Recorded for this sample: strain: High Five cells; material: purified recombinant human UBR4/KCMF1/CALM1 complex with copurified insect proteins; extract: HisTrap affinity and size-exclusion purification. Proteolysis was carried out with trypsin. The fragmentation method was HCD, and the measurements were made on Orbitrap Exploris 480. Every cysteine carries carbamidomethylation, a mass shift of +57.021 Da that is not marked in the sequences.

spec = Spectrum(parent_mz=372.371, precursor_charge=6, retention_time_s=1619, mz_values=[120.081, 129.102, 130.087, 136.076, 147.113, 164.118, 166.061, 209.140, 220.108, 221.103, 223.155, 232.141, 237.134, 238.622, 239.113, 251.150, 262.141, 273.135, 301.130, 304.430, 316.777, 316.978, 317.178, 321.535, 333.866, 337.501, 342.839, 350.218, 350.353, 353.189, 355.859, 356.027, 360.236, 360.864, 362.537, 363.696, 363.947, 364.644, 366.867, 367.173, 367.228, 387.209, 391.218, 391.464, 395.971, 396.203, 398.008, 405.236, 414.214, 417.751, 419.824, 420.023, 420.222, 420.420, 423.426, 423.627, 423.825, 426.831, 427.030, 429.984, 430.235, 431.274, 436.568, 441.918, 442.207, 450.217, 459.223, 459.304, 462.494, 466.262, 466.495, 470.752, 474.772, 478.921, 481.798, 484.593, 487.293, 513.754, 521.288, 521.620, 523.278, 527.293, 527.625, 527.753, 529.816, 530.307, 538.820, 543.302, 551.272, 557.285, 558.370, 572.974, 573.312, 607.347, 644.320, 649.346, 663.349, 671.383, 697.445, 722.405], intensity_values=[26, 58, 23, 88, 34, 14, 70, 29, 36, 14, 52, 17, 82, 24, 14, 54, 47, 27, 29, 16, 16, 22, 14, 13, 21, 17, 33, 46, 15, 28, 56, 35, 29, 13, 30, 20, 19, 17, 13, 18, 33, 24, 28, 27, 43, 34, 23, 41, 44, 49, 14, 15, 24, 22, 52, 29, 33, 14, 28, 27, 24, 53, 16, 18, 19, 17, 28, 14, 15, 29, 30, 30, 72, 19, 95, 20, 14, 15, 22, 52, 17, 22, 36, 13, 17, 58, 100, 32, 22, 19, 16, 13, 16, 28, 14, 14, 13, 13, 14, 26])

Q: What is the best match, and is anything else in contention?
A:
* VHIYHHTQHNTFRVVGRK - 0.99

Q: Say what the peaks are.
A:
- 120.081: immonium F
- 129.102: y1-H2O+
- 130.087: y1-NH3+
- 136.076: immonium Y
- 147.113: y1+
- 209.140: a2+
- 237.134: b2+
- 321.535: y8+++
- 350.218: b3+
- 355.859: y17^6
- 356.027: y17^6 13C
- 360.236: y3+
- 367.173: HTQ internal
- 405.236: y10+++
- 414.214: HIY internal
- 431.274: y7++
- 459.304: y4+
- 481.798: y8++
- 527.293: y13+++
- 527.625: y13+++ 13C
- 529.816: y9-H2O++
- 530.307: y9-NH3++
- 538.820: y9++
- 551.272: HIYH internal
- 558.370: y5+
- 572.974: y14+++
- 573.312: y14+++ 13C
- 607.347: y10++
- 671.383: y11++
- 697.445: y6-NH3+